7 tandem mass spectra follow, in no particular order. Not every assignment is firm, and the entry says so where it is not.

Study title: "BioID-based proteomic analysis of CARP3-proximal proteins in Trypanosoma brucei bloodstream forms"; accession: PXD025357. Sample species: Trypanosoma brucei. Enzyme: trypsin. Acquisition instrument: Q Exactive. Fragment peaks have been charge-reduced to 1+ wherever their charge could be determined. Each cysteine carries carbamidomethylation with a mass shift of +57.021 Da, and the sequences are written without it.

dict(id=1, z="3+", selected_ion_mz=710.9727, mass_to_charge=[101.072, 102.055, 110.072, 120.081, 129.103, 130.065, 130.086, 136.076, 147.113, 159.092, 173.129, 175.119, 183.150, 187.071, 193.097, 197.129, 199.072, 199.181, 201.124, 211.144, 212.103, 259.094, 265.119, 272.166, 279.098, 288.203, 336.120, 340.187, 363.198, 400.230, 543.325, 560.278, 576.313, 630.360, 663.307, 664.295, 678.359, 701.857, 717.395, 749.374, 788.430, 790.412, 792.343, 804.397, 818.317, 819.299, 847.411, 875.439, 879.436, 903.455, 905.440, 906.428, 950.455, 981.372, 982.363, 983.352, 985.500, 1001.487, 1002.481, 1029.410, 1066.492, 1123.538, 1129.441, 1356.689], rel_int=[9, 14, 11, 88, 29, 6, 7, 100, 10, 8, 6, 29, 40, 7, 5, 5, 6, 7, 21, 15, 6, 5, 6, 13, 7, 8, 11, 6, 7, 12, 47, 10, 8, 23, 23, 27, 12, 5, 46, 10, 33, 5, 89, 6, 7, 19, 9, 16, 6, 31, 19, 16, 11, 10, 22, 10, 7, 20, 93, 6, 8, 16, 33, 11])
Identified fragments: 175.119 (y1), 363.198 (y3), 663.307 (y6), 792.343 (y7), 905.440 (y8), 1002.481 (y9), 819.299 (b7), 982.363 (b8), 1129.441 (b9), 183.150 (int PI-CO), 187.071 (int EG), 211.144 (int PI), 259.094 (int EE), 340.187 (int PIE), 102.055 (immonium E), 120.081 (immonium F), 136.076 (immonium Y)
Peptide call: KDDN[Deamidated]SEEYFPIEGENSTR [moderate, 80%]

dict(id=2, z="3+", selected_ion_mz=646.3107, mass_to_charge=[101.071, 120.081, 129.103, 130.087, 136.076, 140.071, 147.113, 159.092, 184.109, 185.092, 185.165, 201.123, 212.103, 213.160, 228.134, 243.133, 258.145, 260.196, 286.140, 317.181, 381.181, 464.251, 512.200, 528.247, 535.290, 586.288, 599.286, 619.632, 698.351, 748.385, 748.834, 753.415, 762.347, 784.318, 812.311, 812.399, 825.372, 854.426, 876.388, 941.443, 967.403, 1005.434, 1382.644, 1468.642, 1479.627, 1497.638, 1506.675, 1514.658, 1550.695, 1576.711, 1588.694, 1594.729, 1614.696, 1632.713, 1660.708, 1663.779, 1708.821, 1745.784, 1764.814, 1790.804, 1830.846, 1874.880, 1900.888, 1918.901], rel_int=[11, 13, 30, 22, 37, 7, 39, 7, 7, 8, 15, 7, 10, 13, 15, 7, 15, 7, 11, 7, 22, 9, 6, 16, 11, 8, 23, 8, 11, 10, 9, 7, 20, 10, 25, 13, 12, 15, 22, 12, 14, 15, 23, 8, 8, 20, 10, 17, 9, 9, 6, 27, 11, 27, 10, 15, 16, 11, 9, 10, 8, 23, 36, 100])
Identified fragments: 147.113 (y1), 260.196 (y2), 753.415 (y7), 1594.729 (y15), 812.311 (b7), 1514.658 (b15), 1790.804 (b17), 129.103 (y1-H2O), 130.087 (y1-NH3), 1576.711 (y15-H2O), 212.103 (b2-H2O), 1497.638 (b15-NH3), 1660.708 (b16-NH3), 101.071 (a1), 784.318 (a7), 136.076 (immonium Y)
Peptide call: QTLSSQEVTATATASYLK with a calcium ion in place of two protons (+37.947 Da); the site is not settled [low, 40%]

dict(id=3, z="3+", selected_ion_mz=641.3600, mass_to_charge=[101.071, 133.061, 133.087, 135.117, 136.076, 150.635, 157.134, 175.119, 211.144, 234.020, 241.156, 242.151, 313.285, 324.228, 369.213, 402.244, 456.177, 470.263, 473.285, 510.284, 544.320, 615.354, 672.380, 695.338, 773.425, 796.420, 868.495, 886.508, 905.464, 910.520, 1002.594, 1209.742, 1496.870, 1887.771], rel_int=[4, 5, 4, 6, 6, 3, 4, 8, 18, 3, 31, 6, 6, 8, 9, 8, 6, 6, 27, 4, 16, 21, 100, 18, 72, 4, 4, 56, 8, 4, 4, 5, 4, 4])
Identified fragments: 175.119 (y1), 402.244 (y3), 473.285 (y4), 544.320 (y5), 615.354 (y6), 672.380 (y7), 773.425 (y8), 886.508 (y9), 1209.742 (y12), 241.156 (b2), 369.213 (b3), 470.263 (b4), 868.495 (y9-H2O), 695.338 (b7-H2O), 905.464 (b9-H2O), 211.144 (int PL), 242.151 (int IQ), 324.228 (int PLI), 101.071 (immonium Q)
Peptide call: [Formyl]-VIQTGDAPLILTGAAALNR [high, 85%]
Share of listed intensity explained: 87%; Source protein: Acetyl-CoA carboxylase, putative (Tb08.10K10.720, Q57YR7); Taxon: Trypanosoma brucei; Stretches of unproven order: V1-I2, G5-A7, P8-I10, L17-N18

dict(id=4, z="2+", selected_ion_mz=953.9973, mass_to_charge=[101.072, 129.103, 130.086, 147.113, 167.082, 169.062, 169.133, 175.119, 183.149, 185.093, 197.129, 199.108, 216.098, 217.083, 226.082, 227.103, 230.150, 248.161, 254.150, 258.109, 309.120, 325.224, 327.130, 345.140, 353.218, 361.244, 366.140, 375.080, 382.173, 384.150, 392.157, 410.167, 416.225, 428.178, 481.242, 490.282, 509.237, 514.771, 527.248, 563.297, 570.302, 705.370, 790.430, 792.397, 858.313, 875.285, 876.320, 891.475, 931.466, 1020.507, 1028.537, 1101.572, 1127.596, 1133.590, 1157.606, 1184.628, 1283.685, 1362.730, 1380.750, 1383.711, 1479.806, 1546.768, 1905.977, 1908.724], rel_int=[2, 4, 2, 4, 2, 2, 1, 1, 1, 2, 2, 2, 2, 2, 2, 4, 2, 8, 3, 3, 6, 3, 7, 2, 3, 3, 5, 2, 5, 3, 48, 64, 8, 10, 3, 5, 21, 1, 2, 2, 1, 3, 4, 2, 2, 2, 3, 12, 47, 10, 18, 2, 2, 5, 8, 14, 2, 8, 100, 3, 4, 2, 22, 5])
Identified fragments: 147.113 (y1), 248.161 (y2), 361.244 (y3), 490.282 (y4), 790.430 (y7), 891.475 (y8), 1028.537 (y9), 514.771 (y9++), 1127.596 (y10), 1184.628 (y11), 1283.685 (y12), 1380.750 (y13), 1479.806 (y14), 169.062 (b2), 226.082 (b3), 327.130 (b4), 428.178 (b5), 527.248 (b6), 1546.768 (b16), 129.103 (y1-H2O), 130.086 (y1-NH3), 230.150 (y2-H2O), 1362.730 (y13-H2O), 309.120 (b4-H2O), 410.167 (b5-H2O), 509.237 (b6-H2O), 169.133 (int VP-CO), 197.129 (int VP), 254.150 (int PVG), 353.218 (int VPVG)
Peptide call: AN[Ammonia-loss]GTTVPVGVHTSNVEITK [moderate, 70%]

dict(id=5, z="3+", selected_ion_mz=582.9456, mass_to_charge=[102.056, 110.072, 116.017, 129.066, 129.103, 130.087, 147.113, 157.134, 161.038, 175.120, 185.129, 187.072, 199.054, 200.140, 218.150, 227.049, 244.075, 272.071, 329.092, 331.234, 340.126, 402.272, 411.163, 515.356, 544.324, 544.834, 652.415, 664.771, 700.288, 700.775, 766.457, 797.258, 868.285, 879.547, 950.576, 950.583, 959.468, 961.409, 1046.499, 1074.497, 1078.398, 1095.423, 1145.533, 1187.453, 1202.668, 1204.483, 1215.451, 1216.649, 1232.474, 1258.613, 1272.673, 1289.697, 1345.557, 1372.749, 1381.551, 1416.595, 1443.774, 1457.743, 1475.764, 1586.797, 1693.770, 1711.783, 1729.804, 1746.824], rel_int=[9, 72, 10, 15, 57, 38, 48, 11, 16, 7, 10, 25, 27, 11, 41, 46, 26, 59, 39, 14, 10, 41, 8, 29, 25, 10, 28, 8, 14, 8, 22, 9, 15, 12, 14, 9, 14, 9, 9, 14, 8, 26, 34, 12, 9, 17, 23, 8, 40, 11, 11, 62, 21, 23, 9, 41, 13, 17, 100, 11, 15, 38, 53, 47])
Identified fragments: 147.113 (y1), 218.150 (y2), 331.234 (y3), 402.272 (y4), 515.356 (y5), 652.415 (y6), 766.457 (y7), 879.547 (y8), 950.576 (y9), 544.324 (y10++), 1202.668 (y11), 1289.697 (y12), 1475.764 (y14), 1586.797 (y15), 272.071 (b2), 329.092 (b3), 797.258 (b7), 868.285 (b8), 1095.423 (b10), 1232.474 (b11), 1345.557 (b12), 1416.595 (b13), 129.103 (y1-H2O), 130.087 (y1-NH3), 200.140 (y2-H2O), 1272.673 (y12-NH3), 1457.743 (y14-H2O), 1078.398 (b10-NH3), 1215.451 (b11-NH3), 664.771 (b12-NH3++), 700.288 (b13-NH3++), 244.075 (a2), 1204.483 (a11), 1746.824 (precursor), 157.134 (int AI-CO), 185.129 (int AI), 187.072 (int GE), 340.126 (int SDH), 411.163 (int SDHA), 102.056 (immonium E), 110.072 (immonium H)
Peptide call: CQ[Ammonia-loss]GESDHAINHLAIAK [high, 90%]
Share of listed intensity explained: 73%; Stretches of unproven order: none

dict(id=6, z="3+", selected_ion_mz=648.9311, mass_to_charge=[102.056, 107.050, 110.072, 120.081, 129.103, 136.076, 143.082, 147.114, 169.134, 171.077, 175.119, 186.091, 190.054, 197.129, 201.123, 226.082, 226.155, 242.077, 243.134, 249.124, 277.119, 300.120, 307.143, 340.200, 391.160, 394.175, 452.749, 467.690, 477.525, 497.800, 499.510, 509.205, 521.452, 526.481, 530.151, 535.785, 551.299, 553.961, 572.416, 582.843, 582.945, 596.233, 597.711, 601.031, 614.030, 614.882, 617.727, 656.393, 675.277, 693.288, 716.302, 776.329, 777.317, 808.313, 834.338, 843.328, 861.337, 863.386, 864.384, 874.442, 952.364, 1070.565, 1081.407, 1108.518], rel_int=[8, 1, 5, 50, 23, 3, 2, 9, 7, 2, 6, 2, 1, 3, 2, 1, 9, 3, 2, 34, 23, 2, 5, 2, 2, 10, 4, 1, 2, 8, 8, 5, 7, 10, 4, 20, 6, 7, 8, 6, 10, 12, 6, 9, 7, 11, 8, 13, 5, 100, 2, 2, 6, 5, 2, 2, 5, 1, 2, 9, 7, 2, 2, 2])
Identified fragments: 147.114 (y1), 307.143 (y2), 394.175 (y3), 509.205 (y4), 596.233 (y5), 693.288 (y6), 808.313 (y7), 952.364 (y9), 1081.407 (y10), 777.317 (y14++), 834.338 (y15++), 277.119 (b2), 391.160 (b3), 776.329 (b6), 863.386 (b7), 129.103 (y1-H2O), 675.277 (y6-H2O), 467.690 (y9-H2O++), 617.727 (b11-NH3++), 249.124 (a2), 226.155 (int PK), 300.120 (int SDP), 340.200 (int NPK), 102.056 (immonium E), 120.081 (immonium F), 864.384 (b7 13C)
Peptide call: FENPKCSEGSDPSDSCK as its M+1 isotope [very high, 99%]
Share of listed intensity explained: 62%; Stretches of unproven order: F1-E2, P4-C6, G9-S10

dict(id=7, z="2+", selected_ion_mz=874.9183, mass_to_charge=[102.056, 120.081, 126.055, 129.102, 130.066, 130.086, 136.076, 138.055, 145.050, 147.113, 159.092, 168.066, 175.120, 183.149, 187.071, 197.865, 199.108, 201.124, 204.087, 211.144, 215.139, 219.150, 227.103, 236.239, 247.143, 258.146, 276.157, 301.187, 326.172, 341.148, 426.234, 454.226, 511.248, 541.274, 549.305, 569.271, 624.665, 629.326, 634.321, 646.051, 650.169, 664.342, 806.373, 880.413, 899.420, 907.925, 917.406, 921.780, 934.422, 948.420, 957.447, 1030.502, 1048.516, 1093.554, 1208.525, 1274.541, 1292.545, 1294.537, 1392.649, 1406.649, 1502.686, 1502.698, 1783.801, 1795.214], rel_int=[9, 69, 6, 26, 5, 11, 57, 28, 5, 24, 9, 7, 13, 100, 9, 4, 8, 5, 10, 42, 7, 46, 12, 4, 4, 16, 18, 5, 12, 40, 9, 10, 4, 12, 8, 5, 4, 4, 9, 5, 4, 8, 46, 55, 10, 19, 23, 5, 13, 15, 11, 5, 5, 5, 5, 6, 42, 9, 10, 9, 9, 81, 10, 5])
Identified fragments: 147.113 (y1), 276.157 (y2), 634.321 (y5), 806.373 (y7), 934.422 (y8), 1292.545 (y11), 1502.698 (y13), 247.143 (b2), 629.326 (b6), 129.102 (y1-H2O), 130.086 (y1-NH3), 258.146 (y2-H2O), 917.406 (y8-NH3), 1274.541 (y11-H2O), 219.150 (a2), 326.172 (int PIS[Formyl]), 569.271 (int PIS[Formyl]GW), 102.056 (immonium E), 120.081 (immonium F), 159.092 (immonium W)
Peptide call: FVPIS[Formyl]GWQGDNMIEK [high, 85%]
Share of listed intensity explained: 43%; Stretches of unproven order: F1-V2, P3-I4, S5-G6, G9-D10, N11-I13